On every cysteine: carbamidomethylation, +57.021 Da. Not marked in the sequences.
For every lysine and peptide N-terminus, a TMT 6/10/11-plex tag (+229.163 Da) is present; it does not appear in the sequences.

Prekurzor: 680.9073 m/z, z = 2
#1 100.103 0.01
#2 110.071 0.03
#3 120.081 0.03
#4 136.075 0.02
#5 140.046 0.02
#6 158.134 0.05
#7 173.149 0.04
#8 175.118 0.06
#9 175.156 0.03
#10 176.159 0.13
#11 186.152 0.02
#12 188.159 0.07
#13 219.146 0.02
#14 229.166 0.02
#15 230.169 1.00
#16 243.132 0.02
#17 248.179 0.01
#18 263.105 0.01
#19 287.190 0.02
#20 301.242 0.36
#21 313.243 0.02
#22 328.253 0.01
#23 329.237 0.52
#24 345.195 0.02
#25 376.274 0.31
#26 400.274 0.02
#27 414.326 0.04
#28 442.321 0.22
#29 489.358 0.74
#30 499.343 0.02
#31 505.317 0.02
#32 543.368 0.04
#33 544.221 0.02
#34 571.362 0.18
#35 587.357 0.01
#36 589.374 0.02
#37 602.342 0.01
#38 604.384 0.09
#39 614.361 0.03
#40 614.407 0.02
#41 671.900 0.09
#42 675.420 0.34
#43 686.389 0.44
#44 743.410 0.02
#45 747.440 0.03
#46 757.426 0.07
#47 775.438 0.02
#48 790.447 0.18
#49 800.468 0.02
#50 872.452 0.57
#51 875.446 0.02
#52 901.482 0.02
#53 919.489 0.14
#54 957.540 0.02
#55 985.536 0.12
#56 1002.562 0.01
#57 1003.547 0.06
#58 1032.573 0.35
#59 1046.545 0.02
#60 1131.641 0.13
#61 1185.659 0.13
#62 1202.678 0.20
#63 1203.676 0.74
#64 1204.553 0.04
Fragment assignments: 376.274 = y1 +K, 489.358 = y2 +L, 604.384 = y3 +D, 675.420 = y4 +A, 790.447 = y5 +D, 919.489 = y6 +E, 1032.573 = y7 +L, 329.237 = b1 +V, 442.321 = b2 +L, 571.362 = b3 +E, 686.389 = b4 +D, 757.426 = b5 +A, 872.452 = b6 +D, 985.536 = b7 +L, 587.357 = y3-NH3, 901.482 = y6-H2O, 301.242 = a1, 414.326 = a2, 543.368 = a3, 957.540 = a7, 671.900 = parent-H2O^2, 243.132 = internal LE, 230.169 = whole tag
Peptide: VLEDADLK (very strong)
Modified residues: only the fixed ones
Molecular formula: C55[13C]8H107N11[15N]2O19
Monoisotopic mass: 1359.8015 Da
Matched intensity: 72%
Protein match: Endoplasmic reticulum chaperone BIP (NEMVEDRAFT_v1g216823, A7SSL5)
Residues: 349-356

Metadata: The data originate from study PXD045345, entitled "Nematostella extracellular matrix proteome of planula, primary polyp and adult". Source species: Nematostella vectensis. The sample: material: decellularized mesoglea (extracellular matrix). Protein cleavage by trypsin. Instrument = Q Exactive.